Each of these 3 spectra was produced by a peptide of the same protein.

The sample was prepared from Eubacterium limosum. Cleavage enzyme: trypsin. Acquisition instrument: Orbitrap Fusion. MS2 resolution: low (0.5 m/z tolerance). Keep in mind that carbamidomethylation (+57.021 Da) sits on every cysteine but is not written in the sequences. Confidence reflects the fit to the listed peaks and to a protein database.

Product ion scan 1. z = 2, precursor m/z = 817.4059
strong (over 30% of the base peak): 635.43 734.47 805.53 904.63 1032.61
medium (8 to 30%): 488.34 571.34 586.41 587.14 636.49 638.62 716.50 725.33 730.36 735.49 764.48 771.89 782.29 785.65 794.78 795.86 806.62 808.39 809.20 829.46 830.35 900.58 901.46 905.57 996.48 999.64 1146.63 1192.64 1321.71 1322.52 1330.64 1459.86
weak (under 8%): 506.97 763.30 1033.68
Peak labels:
mz,ion
488.34,y4
635.43,y5
734.47,y6
805.53,y7
904.63,y8
1032.61,y10
1192.64,y11
1321.71,y12
725.33,y13^2+
730.36,b7
829.46,b8
900.58,b9
999.64,b10
1146.63,b11
1330.64,b13
1459.86,b14
716.50,y6-H2O or y13-H2O^2+
808.39,prec-H2O^2+
636.49,y5 isotope
735.49,y6 isotope
806.62,y7 isotope
901.46,b9 isotope
905.57,y8 isotope
1033.68,y10 isotope
1322.52,y12 isotope
Proposed peptide: IAQECGAVAVM(ox)ALER
Match confidence: confident

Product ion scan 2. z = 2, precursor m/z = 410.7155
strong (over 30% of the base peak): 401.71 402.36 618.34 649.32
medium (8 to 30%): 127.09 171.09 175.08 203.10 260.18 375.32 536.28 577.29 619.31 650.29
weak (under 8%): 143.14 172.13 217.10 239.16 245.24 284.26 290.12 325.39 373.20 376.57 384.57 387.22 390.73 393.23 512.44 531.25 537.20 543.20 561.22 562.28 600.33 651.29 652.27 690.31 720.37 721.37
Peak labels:
mz,ion
260.18,y2
531.25,y5
618.34,y6
203.10,b2
290.12,b3
561.22,b6
600.33,y6-H2O
543.20,b6-H2O
175.08,a2
375.32,y3 or y7^2+
401.71,prec-H2O^2+
619.31,y6 isotope
Proposed peptide: AMSGVDLK
Match confidence: confident

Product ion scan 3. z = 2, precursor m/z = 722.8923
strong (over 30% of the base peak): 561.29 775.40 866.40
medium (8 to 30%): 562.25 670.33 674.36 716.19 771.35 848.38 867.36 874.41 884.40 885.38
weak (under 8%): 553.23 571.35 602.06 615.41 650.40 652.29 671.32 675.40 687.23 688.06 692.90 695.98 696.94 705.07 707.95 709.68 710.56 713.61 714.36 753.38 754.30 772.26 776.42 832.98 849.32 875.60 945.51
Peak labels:
mz,ion
561.29,y5
674.36,y6
775.40,y7
874.41,y8
945.51,y9
571.35,b5
670.33,b6
771.35,b7
884.40,b8
553.23,b5-H2O
652.29,b6-H2O
753.38,b7-H2O
866.40,b8-H2O
562.25,y5 isotope
671.32,b6 isotope
675.40,y6 isotope
772.26,b7 isotope
776.42,y7 isotope
867.36,b8-H2O isotope
875.60,y8 isotope
885.38,b8 isotope
Proposed peptide: EIQEAVTIPVM(ox)AK
Match confidence: confident

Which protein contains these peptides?
Pyridoxal 5'-phosphate synthase subunit PdxS (pdxS, A0ABT5UWK1).

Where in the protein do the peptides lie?
IAQECGAVAVMALER (29-43), EIQEAVTIPVMAK (65-77), AMSGVDLK (270-277).

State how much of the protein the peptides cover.
The covered part amounts to 36 of 290 residues (12%).